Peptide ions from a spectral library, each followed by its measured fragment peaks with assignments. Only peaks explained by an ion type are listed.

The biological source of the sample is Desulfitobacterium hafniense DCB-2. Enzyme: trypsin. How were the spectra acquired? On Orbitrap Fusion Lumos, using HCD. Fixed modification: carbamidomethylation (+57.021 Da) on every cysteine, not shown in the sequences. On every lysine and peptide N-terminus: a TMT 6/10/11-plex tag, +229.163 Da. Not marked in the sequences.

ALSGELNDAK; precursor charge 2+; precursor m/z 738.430
MZ 230.171 intensity 100 assignment whole tag
MZ 273.213 intensity 31 assignment a1
MZ 274.104 intensity 4 assignment int(SGE)
MZ 301.208 intensity 60 assignment b1
MZ 343.162 intensity 2 assignment int(LND)
MZ 376.277 intensity 27 assignment y1
MZ 386.298 intensity 14 assignment a2
MZ 387.189 intensity 4 assignment int(LSGE)
MZ 414.293 intensity 35 assignment b2
MZ 447.315 intensity 83 assignment y2
MZ 473.331 intensity 7 assignment a3
MZ 483.315 intensity 2 assignment b3-18
MZ 501.326 intensity 21 assignment b3
MZ 530.352 intensity 2 assignment a4
MZ 540.337 intensity 3 assignment b4-18
MZ 558.347 intensity 13 assignment b4
MZ 562.342 intensity 14 assignment y3
MZ 659.359 intensity 3 assignment y4-17
MZ 659.396 intensity 20 assignment a5
MZ 676.386 intensity 19 assignment y4
MZ 687.391 intensity 47 assignment b5
MZ 729.425 intensity 7 assignment prec-18(2+)
MZ 772.480 intensity 5 assignment a6
MZ 789.470 intensity 18 assignment y5
MZ 800.475 intensity 19 assignment b6
MZ 886.523 intensity 3 assignment a7
MZ 914.518 intensity 15 assignment b7
MZ 918.514 intensity 5 assignment y6
MZ 975.535 intensity 17 assignment y7
MZ 1011.535 intensity 3 assignment b8-18
MZ 1012.521 intensity 4 assignment b8-17
MZ 1029.546 intensity 66 assignment b8
MZ 1044.557 intensity 4 assignment y8-18
MZ 1045.546 intensity 2 assignment y8-17
MZ 1062.567 intensity 31 assignment y8
MZ 1100.583 intensity 11 assignment b9
MZ 1157.641 intensity 2 assignment y9-18
MZ 1175.652 intensity 19 assignment y9
Posterior probability: 99%

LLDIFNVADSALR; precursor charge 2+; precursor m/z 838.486
MZ 120.081 intensity 10 assignment imm(F)
MZ 158.093 intensity 9 assignment y1-17
MZ 175.119 intensity 44 assignment y1
MZ 186.124 intensity 3 assignment int(NV-28)
MZ 214.119 intensity 4 assignment int(NV)
MZ 229.119 intensity 3 assignment int(LD)
MZ 230.171 intensity 80 assignment whole tag
MZ 256.093 intensity 6 assignment int(ADS-18)
MZ 261.160 intensity 4 assignment int(IF)
MZ 262.119 intensity 7 assignment int(FN)
MZ 271.177 intensity 13 assignment y2-17
MZ 274.104 intensity 4 assignment int(ADS)
MZ 288.204 intensity 5 assignment y2
MZ 315.260 intensity 27 assignment a1
MZ 342.202 intensity 4 assignment int(LDI)
MZ 342.216 intensity 3 assignment y3-17
MZ 343.256 intensity 41 assignment b1
MZ 375.203 intensity 4 assignment int(IFN)
MZ 428.264 intensity 3 assignment y4-18
MZ 428.345 intensity 5 assignment a2
MZ 429.248 intensity 3 assignment y4-17
MZ 446.273 intensity 100 assignment y4
MZ 456.340 intensity 17 assignment b2
MZ 543.293 intensity 3 assignment y5-18
MZ 544.275 intensity 4 assignment y5-17
MZ 561.301 intensity 5 assignment y5
MZ 571.367 intensity 100 assignment b3
MZ 632.338 intensity 8 assignment y6
MZ 656.458 intensity 6 assignment a4
MZ 684.451 intensity 38 assignment b4
MZ 731.404 intensity 6 assignment y7
MZ 803.524 intensity 5 assignment a5
MZ 828.422 intensity 8 assignment y8-17
MZ 829.971 intensity 3 assignment prec-17(2+)
MZ 831.520 intensity 25 assignment b5
MZ 845.450 intensity 10 assignment y8
MZ 917.565 intensity 5 assignment a6
MZ 945.563 intensity 48 assignment b6
MZ 992.518 intensity 24 assignment y9
MZ 1016.640 intensity 4 assignment a7
MZ 1044.632 intensity 16 assignment b7
MZ 1105.602 intensity 69 assignment y10
MZ 1115.670 intensity 7 assignment b8
MZ 1220.628 intensity 24 assignment y11
MZ 1230.695 intensity 17 assignment b9
MZ 1333.713 intensity 35 assignment y12
Posterior probability: 99%

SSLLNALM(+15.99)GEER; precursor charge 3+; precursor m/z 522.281
MZ 158.093 intensity 8 assignment y1-17
MZ 175.120 intensity 18 assignment y1
MZ 186.088 intensity 3 assignment int(NA)
MZ 187.072 intensity 3 assignment int(GE)
MZ 228.135 intensity 6 assignment int(LN)
MZ 230.171 intensity 5 assignment whole tag
MZ 286.152 intensity 2 assignment y2-18
MZ 287.137 intensity 10 assignment y2-17
MZ 299.173 intensity 2 assignment int(LNA)
MZ 304.163 intensity 25 assignment y2
MZ 317.204 intensity 7 assignment b1
MZ 376.242 intensity 6 assignment a2
MZ 386.226 intensity 4 assignment b2-18
MZ 404.237 intensity 36 assignment b2
MZ 433.207 intensity 3 assignment y3
MZ 473.201 intensity 3 assignment y4-17
MZ 489.326 intensity 25 assignment a3
MZ 490.228 intensity 37 assignment y4
MZ 499.311 intensity 6 assignment b3-18
MZ 517.321 intensity 100 assignment b3
MZ 573.266 intensity 58 assignment y5-64
MZ 602.411 intensity 6 assignment a4
MZ 630.406 intensity 55 assignment b4
MZ 637.264 intensity 31 assignment y5
MZ 686.350 intensity 25 assignment y6-64
MZ 716.454 intensity 6 assignment a5
MZ 744.449 intensity 53 assignment b5
MZ 750.349 intensity 9 assignment y6
MZ 757.387 intensity 14 assignment y7-64
MZ 787.492 intensity 5 assignment a6
MZ 798.462 intensity 3 assignment b6-17
MZ 815.487 intensity 25 assignment b6
MZ 821.386 intensity 4 assignment y7
MZ 871.431 intensity 13 assignment y8-64
MZ 935.429 intensity 3 assignment y8
Posterior probability: 99%

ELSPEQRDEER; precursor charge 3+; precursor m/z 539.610
MZ 102.055 intensity 10 assignment imm(E)
MZ 112.087 intensity 12 assignment imm(R-17)
MZ 158.093 intensity 22 assignment y1-17
MZ 175.119 intensity 95 assignment y1
MZ 199.108 intensity 10 assignment int(PE-28)
MZ 201.124 intensity 9 assignment int(LS)
MZ 227.103 intensity 17 assignment int(PE)
MZ 230.171 intensity 31 assignment whole tag
MZ 287.136 intensity 9 assignment y2-17
MZ 304.162 intensity 79 assignment y2
MZ 331.220 intensity 14 assignment a1
MZ 359.214 intensity 52 assignment b1
MZ 407.695 intensity 13 assignment y6-18(2+)
MZ 408.188 intensity 14 assignment y6-17(2+)
MZ 416.700 intensity 66 assignment y6(2+)
MZ 433.206 intensity 41 assignment y3
MZ 444.304 intensity 10 assignment a2
MZ 472.299 intensity 53 assignment b2
MZ 521.235 intensity 12 assignment y8-17(2+)
MZ 529.238 intensity 8 assignment int(EQRD)
MZ 531.336 intensity 20 assignment a3
MZ 541.321 intensity 31 assignment b3-18
MZ 548.233 intensity 25 assignment y4
MZ 559.331 intensity 100 assignment b3
MZ 573.264 intensity 9 assignment y9(2+)
MZ 592.812 intensity 22 assignment b8(2+)
MZ 629.805 intensity 15 assignment y10(2+)
MZ 657.332 intensity 20 assignment b9(2+)
MZ 687.307 intensity 12 assignment y5-17
MZ 721.851 intensity 11 assignment b10(2+)
MZ 722.354 intensity 17 assignment b10(2+) 13C
MZ 757.432 intensity 17 assignment a5
MZ 785.427 intensity 48 assignment b5
MZ 815.365 intensity 19 assignment y6-17
MZ 944.407 intensity 11 assignment y7-17
MZ 1041.461 intensity 18 assignment y8-17
Posterior probability: 99%

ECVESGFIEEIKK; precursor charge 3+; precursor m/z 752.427
MZ 120.081 intensity 22 assignment imm(F)
MZ 133.044 intensity 7 assignment imm(C(cam))
MZ 230.171 intensity 100 assignment whole tag
MZ 232.112 intensity 16 assignment int(CV-28)
MZ 260.107 intensity 5 assignment int(CV)
MZ 331.220 intensity 19 assignment a1
MZ 359.215 intensity 33 assignment b1
MZ 376.278 intensity 35 assignment y1
MZ 389.151 intensity 6 assignment int(CVE)
MZ 423.815 intensity 14 assignment y3(2+)
MZ 488.337 intensity 14 assignment y4(2+)
MZ 491.251 intensity 13 assignment a2
MZ 519.247 intensity 40 assignment b2
MZ 552.858 intensity 8 assignment y5(2+)
MZ 590.320 intensity 21 assignment a3
MZ 609.401 intensity 7 assignment y6(2+)
MZ 618.316 intensity 24 assignment b3
MZ 719.364 intensity 9 assignment a4
MZ 733.538 intensity 24 assignment y2
MZ 746.759 intensity 9 assignment prec-17(3+)
MZ 747.359 intensity 36 assignment b4
MZ 754.962 intensity 10 assignment y9(2+)
MZ 755.464 intensity 12 assignment y9(2+) 13C
MZ 819.484 intensity 7 assignment y10(2+)
MZ 834.391 intensity 17 assignment b5
MZ 846.623 intensity 14 assignment y3
MZ 873.404 intensity 6 assignment b6-18
MZ 891.413 intensity 47 assignment b6
MZ 940.506 intensity 6 assignment b12(2+)
MZ 941.006 intensity 9 assignment b12(2+) 13C
MZ 949.034 intensity 9 assignment y12(2+)
MZ 975.666 intensity 14 assignment y4
MZ 1010.487 intensity 19 assignment a7
MZ 1038.482 intensity 44 assignment b7
MZ 1104.710 intensity 25 assignment y5
MZ 1151.568 intensity 16 assignment b8
MZ 1217.794 intensity 12 assignment y6
MZ 1280.610 intensity 15 assignment b9
MZ 1409.653 intensity 15 assignment b10
MZ 1421.885 intensity 6 assignment y8
MZ 1508.917 intensity 7 assignment y9
MZ 1522.742 intensity 5 assignment b11
MZ 1523.743 intensity 6 assignment b11 13C
Posterior probability: 99%